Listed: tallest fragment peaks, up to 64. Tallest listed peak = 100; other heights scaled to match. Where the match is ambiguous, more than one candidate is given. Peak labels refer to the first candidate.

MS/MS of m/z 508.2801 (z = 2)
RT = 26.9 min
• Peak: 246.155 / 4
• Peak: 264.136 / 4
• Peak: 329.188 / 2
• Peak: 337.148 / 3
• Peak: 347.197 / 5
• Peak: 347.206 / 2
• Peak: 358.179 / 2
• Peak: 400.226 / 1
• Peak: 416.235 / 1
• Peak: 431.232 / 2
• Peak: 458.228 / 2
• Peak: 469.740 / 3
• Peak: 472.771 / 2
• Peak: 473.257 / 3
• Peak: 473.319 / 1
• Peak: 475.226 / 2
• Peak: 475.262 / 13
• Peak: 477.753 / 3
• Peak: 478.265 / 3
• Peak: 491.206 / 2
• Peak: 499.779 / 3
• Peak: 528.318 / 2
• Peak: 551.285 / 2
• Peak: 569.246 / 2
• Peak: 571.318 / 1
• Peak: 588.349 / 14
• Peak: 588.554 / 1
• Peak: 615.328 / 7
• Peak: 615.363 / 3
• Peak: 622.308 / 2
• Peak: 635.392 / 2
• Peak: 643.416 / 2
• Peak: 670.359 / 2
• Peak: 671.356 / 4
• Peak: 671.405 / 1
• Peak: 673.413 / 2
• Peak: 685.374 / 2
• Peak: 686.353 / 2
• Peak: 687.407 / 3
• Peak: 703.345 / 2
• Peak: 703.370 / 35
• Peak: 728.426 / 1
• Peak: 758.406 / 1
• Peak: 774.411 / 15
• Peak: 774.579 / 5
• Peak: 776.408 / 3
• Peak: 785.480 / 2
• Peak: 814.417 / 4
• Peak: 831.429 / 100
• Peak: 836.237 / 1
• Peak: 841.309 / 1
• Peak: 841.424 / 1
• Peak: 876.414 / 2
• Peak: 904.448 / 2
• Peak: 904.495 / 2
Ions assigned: y2 = 246.155 | y3-H2O = 329.188 | y3 = 347.206 | y4-NH3 = 458.228 | y4 = 475.262 | y5-NH3 = 571.318 | y5 = 588.349 | y6-H2O = 685.374 | y6-NH3 = 686.353 | y6 = 703.370 | y7 = 774.411 | y8-NH3 = 814.417 | y8 = 831.429
Candidate peptides: {"ALGADLQTAR": "very high"}
Formula: C42H74N14O15
Mass error: -0.2 ppm
Share of listed intensity explained: 66%
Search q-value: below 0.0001
Order not shown by the fragments: A1-L2, A9-R10

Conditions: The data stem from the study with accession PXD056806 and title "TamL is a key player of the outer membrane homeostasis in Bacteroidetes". The sample material stems from Flavobacterium johnsoniae. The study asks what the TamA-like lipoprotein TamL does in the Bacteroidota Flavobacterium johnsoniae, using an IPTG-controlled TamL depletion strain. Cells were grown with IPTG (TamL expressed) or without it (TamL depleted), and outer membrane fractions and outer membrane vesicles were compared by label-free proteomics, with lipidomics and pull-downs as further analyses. Digest: trypsin. Run on timsTOF Pro.